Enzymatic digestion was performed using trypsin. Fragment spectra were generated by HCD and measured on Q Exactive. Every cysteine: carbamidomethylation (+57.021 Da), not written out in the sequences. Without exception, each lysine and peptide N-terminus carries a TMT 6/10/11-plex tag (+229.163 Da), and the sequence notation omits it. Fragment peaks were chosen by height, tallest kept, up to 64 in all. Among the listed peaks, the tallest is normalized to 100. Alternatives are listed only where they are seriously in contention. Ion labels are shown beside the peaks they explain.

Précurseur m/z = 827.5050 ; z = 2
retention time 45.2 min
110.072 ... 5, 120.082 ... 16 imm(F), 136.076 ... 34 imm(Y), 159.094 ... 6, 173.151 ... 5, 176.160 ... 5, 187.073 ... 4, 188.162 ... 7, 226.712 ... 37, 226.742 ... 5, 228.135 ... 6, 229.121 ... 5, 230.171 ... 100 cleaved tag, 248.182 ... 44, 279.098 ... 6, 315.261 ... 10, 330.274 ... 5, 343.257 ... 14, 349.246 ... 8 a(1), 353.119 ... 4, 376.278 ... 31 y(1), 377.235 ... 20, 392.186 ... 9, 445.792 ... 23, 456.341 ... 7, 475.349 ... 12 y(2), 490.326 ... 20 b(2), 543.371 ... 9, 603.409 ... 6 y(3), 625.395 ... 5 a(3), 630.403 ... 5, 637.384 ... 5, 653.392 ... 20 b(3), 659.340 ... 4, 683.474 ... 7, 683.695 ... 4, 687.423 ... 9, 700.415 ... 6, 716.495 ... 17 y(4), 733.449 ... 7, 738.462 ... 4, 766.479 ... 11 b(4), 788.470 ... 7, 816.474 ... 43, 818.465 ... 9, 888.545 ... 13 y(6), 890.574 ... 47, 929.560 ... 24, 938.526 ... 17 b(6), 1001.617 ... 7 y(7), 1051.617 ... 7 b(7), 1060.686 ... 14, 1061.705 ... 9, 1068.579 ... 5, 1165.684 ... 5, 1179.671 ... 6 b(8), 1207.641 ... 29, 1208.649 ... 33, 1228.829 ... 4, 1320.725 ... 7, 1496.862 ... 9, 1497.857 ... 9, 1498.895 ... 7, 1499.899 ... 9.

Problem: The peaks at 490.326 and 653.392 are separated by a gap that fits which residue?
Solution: Spacing 163.066 -> tyrosine (Y), residue mass 163.063.

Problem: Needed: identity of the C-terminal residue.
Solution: Lysine, symbol K.

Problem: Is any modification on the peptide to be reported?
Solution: No modifications to list.

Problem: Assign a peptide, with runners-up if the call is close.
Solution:
- FLYLGDLQVK	0.90